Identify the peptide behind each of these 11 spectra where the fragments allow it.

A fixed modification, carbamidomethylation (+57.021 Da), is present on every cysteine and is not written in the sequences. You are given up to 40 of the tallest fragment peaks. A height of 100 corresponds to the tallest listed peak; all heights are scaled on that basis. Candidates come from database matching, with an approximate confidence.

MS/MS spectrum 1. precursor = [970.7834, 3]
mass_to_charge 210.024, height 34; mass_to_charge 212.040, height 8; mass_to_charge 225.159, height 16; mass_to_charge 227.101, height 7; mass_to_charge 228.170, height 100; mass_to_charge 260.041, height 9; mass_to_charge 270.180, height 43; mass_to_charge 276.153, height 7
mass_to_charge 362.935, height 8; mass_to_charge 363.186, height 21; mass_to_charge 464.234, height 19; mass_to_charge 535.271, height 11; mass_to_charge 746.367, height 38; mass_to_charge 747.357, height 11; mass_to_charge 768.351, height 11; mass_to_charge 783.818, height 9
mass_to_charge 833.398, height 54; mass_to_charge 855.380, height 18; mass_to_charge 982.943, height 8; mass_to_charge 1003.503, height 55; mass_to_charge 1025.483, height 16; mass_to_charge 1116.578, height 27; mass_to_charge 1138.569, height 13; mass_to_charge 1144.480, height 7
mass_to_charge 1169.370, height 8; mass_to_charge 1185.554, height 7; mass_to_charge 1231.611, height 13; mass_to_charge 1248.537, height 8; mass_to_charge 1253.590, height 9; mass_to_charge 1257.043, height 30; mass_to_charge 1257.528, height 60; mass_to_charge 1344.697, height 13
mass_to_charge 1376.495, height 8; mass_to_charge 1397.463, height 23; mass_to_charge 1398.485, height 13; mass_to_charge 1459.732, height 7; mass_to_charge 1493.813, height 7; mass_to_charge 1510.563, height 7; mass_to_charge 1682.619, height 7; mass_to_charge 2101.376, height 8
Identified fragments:
228.170: internal-VK
1003.503: y10
833.398: y8
270.180: b3
746.367: y7
1257.043: y23^2+
1116.578: y11
363.186: y3
464.234: y4
1231.611: y12
1344.697: y13
535.271: y5
783.818: b14^2+
982.943: b18^2+
1459.732: y14
276.153: y2
227.101: internal-PE
1185.554: b11
Assignment: GIVKPEESETDEDDLDLGISPNATSEK, carrying a sodium ion in place of a proton (+21.982 Da) at an undetermined site
Estimated confidence: good

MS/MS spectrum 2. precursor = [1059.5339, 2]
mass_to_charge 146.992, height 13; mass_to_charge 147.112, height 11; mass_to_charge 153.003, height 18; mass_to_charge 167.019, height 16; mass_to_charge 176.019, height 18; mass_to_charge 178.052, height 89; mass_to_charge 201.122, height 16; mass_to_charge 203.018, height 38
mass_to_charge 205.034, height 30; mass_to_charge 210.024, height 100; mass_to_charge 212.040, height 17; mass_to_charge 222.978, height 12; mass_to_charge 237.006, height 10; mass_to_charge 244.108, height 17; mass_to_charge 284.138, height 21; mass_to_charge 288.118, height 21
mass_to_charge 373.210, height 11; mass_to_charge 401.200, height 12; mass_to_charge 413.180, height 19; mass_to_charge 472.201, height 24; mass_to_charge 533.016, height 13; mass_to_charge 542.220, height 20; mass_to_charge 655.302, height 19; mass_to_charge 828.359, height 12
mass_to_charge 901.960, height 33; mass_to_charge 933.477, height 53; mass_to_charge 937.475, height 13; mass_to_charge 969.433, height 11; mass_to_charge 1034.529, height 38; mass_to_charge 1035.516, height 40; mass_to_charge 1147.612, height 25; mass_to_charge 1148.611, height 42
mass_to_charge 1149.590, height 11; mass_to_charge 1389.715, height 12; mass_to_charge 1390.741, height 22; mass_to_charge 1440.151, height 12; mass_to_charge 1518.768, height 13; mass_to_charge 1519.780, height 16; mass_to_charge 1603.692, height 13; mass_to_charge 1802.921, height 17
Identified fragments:
933.477: y8
1148.611: y10 iso1
1034.529: y9
1147.612: y10
244.108: b2
1519.780: y13 iso1
1518.768: y13
1389.715: y12
147.112: y1
969.433: b8
Assignment: GWAPWEEILTPEADFARK as its M+2 isotope
Estimated confidence: good

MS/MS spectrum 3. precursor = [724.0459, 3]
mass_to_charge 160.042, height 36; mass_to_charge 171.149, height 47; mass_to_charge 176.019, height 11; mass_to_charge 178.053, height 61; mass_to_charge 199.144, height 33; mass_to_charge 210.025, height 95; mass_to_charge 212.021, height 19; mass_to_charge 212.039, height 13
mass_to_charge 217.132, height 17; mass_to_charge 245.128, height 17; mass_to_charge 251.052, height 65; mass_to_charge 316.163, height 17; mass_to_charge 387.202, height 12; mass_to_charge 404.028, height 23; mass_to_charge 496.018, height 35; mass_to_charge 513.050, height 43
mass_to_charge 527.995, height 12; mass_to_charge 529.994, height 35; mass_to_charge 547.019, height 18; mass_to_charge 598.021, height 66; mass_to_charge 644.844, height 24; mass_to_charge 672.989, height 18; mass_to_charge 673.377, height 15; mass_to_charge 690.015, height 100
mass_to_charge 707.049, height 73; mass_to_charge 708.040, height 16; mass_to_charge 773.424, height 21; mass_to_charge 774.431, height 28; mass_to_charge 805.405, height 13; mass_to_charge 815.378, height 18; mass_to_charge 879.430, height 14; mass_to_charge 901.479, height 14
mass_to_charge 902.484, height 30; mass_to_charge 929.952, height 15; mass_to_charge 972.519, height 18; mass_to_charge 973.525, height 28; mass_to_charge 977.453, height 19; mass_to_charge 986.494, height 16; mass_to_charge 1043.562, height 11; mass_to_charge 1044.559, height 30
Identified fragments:
171.149: a2
199.144: b2
977.453: y10
815.378: y16^2+
986.494: y19^2+
929.952: y18^2+
879.430: y17^2+
805.405: y8
Assignment: VVLTKETSTIVGDGSTQDAVK + a sodium ion in place of a proton (+21.982 Da) (site open)
Estimated confidence: tentative

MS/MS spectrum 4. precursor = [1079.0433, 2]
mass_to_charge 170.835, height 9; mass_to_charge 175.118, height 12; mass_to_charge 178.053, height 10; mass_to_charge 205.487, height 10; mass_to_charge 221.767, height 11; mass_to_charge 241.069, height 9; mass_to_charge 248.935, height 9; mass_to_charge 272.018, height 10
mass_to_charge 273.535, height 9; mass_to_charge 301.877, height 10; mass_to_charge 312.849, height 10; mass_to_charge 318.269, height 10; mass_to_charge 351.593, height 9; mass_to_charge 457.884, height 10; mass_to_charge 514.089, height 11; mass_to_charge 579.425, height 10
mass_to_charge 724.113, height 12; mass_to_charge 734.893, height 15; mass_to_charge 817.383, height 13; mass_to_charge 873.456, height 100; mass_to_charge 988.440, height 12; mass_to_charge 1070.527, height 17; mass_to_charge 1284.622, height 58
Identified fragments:
873.456: y8
1284.622: b12
1070.527: precursor-NH3^2+
734.893: y14^2+
817.383: b7
175.118: y1
Assignment: VTETEEKPAALDPSSEAARR
Estimated confidence: tentative

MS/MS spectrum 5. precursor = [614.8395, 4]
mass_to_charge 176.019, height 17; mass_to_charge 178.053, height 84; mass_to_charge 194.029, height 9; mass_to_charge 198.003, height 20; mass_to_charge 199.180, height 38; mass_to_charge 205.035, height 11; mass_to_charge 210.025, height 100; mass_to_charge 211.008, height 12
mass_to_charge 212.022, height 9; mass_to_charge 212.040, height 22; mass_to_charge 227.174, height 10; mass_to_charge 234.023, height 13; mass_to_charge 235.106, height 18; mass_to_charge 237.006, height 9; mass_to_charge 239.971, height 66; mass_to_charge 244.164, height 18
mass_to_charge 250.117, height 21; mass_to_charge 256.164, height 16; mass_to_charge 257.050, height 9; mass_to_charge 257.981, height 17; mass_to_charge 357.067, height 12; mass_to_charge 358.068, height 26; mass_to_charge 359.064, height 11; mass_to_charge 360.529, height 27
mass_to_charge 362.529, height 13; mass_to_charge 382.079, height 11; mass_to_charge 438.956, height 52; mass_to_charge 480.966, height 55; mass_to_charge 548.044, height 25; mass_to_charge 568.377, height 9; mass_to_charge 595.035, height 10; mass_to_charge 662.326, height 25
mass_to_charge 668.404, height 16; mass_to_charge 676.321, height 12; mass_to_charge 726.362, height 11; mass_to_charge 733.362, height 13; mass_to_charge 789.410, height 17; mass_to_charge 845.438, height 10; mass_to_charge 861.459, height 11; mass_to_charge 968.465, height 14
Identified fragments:
199.180: a2
789.410: y7
668.404: b7
676.321: y6
845.438: y16^2+
227.174: b2
Assignment: LIAKNAGVN[+0.9840]GSVVSEKVLSNDNVK
Estimated confidence: tentative

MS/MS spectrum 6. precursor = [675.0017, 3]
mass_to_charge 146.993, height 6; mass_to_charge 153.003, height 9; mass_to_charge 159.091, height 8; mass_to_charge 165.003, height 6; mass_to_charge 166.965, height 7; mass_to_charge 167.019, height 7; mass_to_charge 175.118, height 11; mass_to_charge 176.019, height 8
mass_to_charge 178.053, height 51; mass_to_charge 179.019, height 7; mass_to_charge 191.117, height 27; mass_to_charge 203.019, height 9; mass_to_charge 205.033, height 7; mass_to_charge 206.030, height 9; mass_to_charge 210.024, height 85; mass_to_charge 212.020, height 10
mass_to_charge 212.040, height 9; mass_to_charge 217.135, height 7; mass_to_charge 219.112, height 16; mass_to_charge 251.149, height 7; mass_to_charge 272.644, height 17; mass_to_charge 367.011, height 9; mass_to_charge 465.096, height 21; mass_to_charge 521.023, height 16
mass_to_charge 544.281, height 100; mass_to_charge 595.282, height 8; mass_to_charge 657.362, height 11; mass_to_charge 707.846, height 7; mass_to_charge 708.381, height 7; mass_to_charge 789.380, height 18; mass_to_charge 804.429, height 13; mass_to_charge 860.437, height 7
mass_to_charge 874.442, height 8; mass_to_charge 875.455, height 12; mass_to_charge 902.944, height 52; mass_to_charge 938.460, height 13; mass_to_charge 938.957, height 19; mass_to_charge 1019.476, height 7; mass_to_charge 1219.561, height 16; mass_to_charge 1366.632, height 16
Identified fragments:
544.281: y5
902.944: y17^2+
191.117: a2
938.957: y18^2+ iso1
789.380: y14^2+
272.644: y5^2+
219.112: b2
1366.632: b13
1219.561: b12
938.460: y18^2+
804.429: y7
657.362: y6
175.118: y1
874.442: y16^2+
707.846: y13^2+
Assignment: FAGGLYTTSVEAFIPNTGR with a sodium ion in place of a proton (+21.982 Da) (unlocalised)
Estimated confidence: good

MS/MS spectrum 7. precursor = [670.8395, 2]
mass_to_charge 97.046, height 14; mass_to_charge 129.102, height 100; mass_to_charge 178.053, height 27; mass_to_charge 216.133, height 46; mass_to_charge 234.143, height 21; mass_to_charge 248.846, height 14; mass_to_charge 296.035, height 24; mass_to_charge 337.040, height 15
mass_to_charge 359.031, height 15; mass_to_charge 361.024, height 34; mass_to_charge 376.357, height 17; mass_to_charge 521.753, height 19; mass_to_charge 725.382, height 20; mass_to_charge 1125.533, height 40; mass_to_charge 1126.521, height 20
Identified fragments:
129.102: y1-H2O
216.133: b2
1125.533: y10
234.143: y2
725.382: y6
Assignment: SKAEAESLYQSK
Estimated confidence: good

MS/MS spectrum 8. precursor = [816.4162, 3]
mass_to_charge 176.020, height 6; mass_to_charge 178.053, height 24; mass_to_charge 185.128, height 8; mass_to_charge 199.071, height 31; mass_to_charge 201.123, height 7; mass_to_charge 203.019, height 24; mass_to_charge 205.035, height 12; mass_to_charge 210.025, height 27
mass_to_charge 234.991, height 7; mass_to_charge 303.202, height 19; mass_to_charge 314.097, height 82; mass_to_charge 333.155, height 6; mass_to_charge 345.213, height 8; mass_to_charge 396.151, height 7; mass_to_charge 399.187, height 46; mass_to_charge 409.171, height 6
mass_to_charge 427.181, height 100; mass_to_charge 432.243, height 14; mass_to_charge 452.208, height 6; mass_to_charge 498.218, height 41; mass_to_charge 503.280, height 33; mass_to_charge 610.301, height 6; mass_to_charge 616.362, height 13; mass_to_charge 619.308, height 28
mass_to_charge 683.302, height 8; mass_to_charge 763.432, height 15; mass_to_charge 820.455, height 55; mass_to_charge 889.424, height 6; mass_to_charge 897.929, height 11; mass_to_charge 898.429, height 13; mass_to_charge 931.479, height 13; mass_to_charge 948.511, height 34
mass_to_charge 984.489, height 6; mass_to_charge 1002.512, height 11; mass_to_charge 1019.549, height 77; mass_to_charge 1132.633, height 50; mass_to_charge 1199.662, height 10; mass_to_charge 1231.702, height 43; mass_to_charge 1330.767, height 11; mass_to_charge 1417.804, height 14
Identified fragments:
427.181: b4
314.097: b3
1019.549: y10
820.455: y8
1132.633: y11
399.187: a4
1231.702: y12
498.218: b5
948.511: y9
503.280: y5
199.071: b2
303.202: y3
763.432: y7
1417.804: y14
432.243: y4
931.479: y9-NH3
616.362: y6
1330.767: y13
185.128: internal-LA
409.171: b4-H2O
333.155: internal-QGF
Assignment: TN[-17.0265]DLAGDGTTTSVVLAQGFIAEGVK
Estimated confidence: fair

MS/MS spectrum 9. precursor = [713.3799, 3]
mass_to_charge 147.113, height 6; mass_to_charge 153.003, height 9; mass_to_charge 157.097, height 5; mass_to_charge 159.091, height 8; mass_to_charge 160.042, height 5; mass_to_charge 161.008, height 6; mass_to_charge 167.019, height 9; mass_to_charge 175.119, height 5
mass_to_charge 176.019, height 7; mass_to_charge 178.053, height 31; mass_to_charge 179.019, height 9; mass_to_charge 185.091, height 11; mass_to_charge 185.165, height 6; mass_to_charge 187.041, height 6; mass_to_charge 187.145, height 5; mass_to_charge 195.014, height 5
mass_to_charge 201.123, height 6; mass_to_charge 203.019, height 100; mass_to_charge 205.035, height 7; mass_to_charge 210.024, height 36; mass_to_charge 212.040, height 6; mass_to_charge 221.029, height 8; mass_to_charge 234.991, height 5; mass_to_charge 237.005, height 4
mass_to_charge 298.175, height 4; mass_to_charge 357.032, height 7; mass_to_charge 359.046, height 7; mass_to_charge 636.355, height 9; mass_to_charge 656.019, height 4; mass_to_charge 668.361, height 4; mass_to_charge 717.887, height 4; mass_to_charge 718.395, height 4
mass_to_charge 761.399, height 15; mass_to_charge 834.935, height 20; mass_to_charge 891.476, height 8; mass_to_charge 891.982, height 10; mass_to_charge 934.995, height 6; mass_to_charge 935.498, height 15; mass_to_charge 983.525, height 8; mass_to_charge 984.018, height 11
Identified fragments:
834.935: y14^2+
761.399: y13^2+
984.018: y17^2+ iso1
891.982: y15^2+ iso1
636.355: y11^2+
983.525: y17^2+
891.476: y15^2+
934.995: y16^2+
175.119: y1
718.395: y12^2+ iso1
717.887: y12^2+
656.019: y17^3+
Assignment: ATPSLFSYSVENSLRPTIR
Estimated confidence: good

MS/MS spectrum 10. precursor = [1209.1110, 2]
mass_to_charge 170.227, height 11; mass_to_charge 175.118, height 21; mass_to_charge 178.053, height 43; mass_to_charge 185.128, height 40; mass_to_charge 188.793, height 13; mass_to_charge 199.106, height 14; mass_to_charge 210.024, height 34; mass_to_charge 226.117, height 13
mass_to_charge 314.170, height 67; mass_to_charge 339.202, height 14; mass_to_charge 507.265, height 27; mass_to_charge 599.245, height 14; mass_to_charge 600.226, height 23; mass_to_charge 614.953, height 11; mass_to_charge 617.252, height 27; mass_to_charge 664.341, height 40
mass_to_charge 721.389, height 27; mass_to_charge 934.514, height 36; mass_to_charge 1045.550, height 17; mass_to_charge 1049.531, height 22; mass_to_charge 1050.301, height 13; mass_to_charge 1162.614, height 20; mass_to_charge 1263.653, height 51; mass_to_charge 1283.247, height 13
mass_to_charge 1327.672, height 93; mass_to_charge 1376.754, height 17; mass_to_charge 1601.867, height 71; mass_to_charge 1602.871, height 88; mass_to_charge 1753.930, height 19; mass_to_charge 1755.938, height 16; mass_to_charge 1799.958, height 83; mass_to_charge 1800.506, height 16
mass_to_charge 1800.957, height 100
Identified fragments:
1800.957: y16 iso1
1602.871: y14 iso1
1799.958: y16
1601.867: y14
1263.653: y11
934.514: y8
617.252: b7
507.265: y4
721.389: y6
600.226: b7-NH3
1049.531: y9
175.118: y1
1162.614: y10
1376.754: y12
339.202: internal-PQI
599.245: b7-H2O
Assignment: ASSAGNEPTPQITLDNVTLNFAR as its M+1 isotope
Estimated confidence: good

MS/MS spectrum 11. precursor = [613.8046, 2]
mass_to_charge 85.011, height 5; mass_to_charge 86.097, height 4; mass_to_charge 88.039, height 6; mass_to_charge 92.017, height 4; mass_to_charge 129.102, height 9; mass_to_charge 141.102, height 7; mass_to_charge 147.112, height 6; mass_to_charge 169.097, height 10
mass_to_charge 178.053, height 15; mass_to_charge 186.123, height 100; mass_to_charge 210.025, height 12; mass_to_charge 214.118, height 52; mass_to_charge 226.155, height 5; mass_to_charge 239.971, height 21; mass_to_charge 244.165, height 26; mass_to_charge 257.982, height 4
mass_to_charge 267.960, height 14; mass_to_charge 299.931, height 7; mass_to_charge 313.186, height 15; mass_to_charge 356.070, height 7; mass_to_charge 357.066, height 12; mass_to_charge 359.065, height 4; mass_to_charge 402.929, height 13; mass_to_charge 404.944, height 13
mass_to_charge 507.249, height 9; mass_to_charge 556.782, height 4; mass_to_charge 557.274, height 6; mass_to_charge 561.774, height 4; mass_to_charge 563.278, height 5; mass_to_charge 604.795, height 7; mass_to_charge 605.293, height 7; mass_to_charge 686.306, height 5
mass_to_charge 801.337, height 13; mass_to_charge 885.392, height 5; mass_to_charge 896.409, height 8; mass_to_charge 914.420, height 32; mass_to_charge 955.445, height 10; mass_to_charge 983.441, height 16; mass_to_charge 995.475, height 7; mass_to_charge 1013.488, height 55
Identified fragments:
186.123: a2
1013.488: y9
214.118: b2
914.420: y8
244.165: y2
983.441: b9
313.186: b3
801.337: y7
955.445: a9
507.249: y9^2+
129.102: y1-H2O
896.409: b8
605.293: precursor-NH3^2+
604.795: precursor-H2O^2+
995.475: y9-H2O
147.112: y1
226.155: y2-H2O
563.278: b5
86.097: L/I immonium
556.782: y10^2+
Assignment: NVVLDEFGSPK, carrying a sodium ion in place of a proton (+21.982 Da) at an undetermined site
Estimated confidence: good

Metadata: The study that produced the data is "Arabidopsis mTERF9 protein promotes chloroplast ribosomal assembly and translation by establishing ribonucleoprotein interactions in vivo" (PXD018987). Organism of origin: Arabidopsis thaliana. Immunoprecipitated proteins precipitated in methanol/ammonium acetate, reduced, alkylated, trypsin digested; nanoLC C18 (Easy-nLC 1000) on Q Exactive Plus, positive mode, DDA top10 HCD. Proteins were proteolysed with trypsin.